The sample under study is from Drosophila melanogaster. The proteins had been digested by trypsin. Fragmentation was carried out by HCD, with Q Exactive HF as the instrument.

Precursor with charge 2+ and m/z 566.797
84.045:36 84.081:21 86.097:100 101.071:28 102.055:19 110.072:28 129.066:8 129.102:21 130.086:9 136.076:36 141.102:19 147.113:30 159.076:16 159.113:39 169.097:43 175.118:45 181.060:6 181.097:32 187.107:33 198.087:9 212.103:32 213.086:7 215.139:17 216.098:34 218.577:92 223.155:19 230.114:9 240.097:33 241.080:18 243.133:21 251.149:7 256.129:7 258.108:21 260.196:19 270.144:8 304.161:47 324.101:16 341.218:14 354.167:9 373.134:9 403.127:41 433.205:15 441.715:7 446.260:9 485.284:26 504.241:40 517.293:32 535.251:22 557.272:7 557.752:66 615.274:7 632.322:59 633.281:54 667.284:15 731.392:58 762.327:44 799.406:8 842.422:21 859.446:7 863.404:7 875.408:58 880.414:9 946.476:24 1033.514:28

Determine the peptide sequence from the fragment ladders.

The uncharged mass of the precursor at m/z 566.797 (2+) is 1131.579 Da.

y ions read from the C-terminal end; the starting point is water plus a proton (19.018):
y1 147.113: +128.095 = K
y2 260.196: +113.083 = L/I
y3 446.260: +186.064 = E(+57.02)
y4 517.293: +71.033 = A
y5 632.322: +115.029 = D
y6 731.392: +99.070 = V
y7 859.446: +128.054 = Q
y8 946.476: +87.030 = S
y9 1033.514: +87.038 = S
Difference between MH+ and the last y ion: 99.07 = V

With a calculated mass of 1131.577 Da, VSSQVDAE[Carbamidomethyl]IK is the matched peptide. The steps do not tell L from I, so the letters chosen there are not shown by the ladders.

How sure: probable
Labelled peaks: 147.113 [y1] | 260.196 [y2] | 446.260 [y3] | 517.293 [y4] | 632.322 [y5] | 731.392 [y6] | 859.446 [y7] | 946.476 [y8] | 1033.514 [y9] | 187.107 [b2] | 129.102 [y1-H2O] | 130.086 [y1-NH3] | 842.422 [y7-NH3] | 169.097 [b2-H2O] | 256.129 [b3-H2O] | 159.113 [a2] | 373.134 [int DAE[Carbamidomethyl]] | 84.045 [imm. Q-NH3] | 84.081 [imm. K-NH3] | 86.097 [imm. L/I] | 101.071 [imm. Q]